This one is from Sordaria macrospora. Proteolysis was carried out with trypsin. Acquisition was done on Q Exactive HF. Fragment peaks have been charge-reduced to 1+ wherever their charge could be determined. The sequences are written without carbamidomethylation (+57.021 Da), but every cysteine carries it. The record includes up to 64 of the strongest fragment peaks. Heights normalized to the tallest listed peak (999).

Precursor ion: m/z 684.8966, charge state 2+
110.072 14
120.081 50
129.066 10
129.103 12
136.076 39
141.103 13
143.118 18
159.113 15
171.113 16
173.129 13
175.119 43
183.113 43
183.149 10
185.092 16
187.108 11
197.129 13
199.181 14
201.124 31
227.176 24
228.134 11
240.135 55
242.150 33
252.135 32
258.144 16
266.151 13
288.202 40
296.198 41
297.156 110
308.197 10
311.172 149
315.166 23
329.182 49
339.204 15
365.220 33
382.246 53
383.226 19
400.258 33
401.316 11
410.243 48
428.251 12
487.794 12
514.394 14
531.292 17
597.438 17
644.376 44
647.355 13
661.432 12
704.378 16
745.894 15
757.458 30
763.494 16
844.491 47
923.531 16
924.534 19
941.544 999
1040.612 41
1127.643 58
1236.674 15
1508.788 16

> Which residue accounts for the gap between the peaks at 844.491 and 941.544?
A gap of 97.053 fits proline (P), residue mass 97.053.

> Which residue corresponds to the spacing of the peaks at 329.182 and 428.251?
Difference 99.069, in line with valine (V) (residue mass 99.068).

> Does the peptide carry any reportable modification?
No, none.

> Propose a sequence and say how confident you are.
  AGLSVPSIINEIR (confidence 0.99)

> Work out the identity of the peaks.
175.119 (y1); 288.202 (y2); 531.292 (y4); 644.376 (y5); 757.458 (y6); 844.491 (y7); 941.544 (y8); 1040.612 (y9); 1127.643 (y10); 129.066 (b2); 242.150 (b3); 329.182 (b4); 428.251 (b5); 923.531 (y8-18); 311.172 (b4-18); 410.243 (b5-18); 400.258 (a5); 143.118 (internal GL-28); 159.113 (internal SV-28); 171.113 (internal GL); 173.129 (internal LS-28); 183.113 (internal LS-18); 185.092 (internal PS); 187.108 (internal SV); 197.129 (internal VP); 199.181 (internal II-28); 201.124 (internal LS); 227.176 (internal II); 228.134 (internal IN); 240.135 (internal GLS-18); 258.144 (internal GLS)

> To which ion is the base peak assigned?
The ion y8 accounts for m/z 941.544: the last 8 residues (PSIINEIR), charge 1+.

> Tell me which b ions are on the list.
b2, b3, b4 and b5.

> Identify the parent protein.
V-type proton ATPase subunit a (SMACR_08441, A0A8S8ZFZ8), residues 290 to 302.

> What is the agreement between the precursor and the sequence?
Calc. m/z 684.8959, error +1.0 ppm.